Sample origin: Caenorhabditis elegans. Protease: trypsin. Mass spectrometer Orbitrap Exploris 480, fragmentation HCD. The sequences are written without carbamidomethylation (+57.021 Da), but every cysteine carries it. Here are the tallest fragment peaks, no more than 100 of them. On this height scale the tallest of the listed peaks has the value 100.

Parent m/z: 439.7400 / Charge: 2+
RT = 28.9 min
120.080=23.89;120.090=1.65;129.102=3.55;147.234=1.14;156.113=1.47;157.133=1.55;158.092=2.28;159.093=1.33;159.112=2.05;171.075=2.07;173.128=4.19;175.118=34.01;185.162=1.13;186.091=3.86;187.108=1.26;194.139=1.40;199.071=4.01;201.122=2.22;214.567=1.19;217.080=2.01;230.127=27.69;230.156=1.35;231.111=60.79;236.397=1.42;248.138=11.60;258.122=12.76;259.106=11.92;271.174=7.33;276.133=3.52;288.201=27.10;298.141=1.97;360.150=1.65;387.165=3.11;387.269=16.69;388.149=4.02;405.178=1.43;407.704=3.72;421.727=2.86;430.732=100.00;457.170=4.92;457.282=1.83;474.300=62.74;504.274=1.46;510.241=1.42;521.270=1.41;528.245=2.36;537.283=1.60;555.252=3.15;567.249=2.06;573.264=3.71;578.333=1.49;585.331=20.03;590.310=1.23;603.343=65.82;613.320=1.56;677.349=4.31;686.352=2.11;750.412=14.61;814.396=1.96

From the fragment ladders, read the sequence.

The precursor's neutral mass is 877.465 Da, given m/z 439.7400 and charge 2+.

We read the y series from the C-terminus, starting from water plus a proton (19.018):
y1 175.118: +156.100 = R
y2 288.201: +113.083 = L/I
y3 387.269: +99.068 = V
y4 474.300: +87.031 = S
y5 603.343: +129.043 = E
y6 750.412: +147.069 = F
Remaining mass between the last y ion and MH+: 128.06 = Q

From the N-terminus, the b series, with one proton (1.007) as its origin:
b2 276.133: +275.126 = a gap that may be F + Q, or K + M(+15.99) (this step gives no order)
b3 405.178: +129.045 = E

Matched to QFESVLR, 877.466 Da calc. Note that the steps do not separate L from I.

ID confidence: 99%
Interpreted peaks: 120.080 Imm-F | 158.092 y1-NH3+ | 159.112 internal SV-CO | 175.118 y1+ | 187.108 internal SV | 199.071 internal ES-H2O | 217.080 internal ES | 248.138 a2+ | 258.122 b2-H2O+ | 259.106 b2-NH3+ | 271.174 y2-NH3+ | 276.133 b2+ | 288.201 y2+ | 387.165 b3-H2O+ | 387.269 y3+ | 388.149 b3-NH3+ | 405.178 b3+ | 430.732 precursor-H2O++ | 474.300 y4+ | 573.264 b5-H2O+ | 585.331 y5-H2O+ | 603.343 y5+ | 686.352 b6-H2O+ | 750.412 y6+